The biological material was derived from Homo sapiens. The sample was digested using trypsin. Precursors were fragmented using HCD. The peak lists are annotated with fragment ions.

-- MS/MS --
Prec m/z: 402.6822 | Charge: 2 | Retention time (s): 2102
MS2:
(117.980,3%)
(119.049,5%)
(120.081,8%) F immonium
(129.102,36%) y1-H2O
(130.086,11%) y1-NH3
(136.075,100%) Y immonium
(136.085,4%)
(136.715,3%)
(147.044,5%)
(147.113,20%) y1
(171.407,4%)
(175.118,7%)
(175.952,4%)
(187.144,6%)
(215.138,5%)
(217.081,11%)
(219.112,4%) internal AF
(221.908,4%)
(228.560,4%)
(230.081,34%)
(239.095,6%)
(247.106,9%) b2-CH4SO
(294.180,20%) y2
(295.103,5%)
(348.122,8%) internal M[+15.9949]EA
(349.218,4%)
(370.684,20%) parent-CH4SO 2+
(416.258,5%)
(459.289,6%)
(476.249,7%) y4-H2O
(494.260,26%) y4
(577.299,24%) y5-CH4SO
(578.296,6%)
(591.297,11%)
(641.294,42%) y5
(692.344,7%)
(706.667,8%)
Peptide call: YM[+15.9949]EAFK (prob. 95%)
Modified residues: oxidation on M2
Precursor error: -3.1 ppm
Observed mass: 803.350 Da
Order taken from the database: E3-A4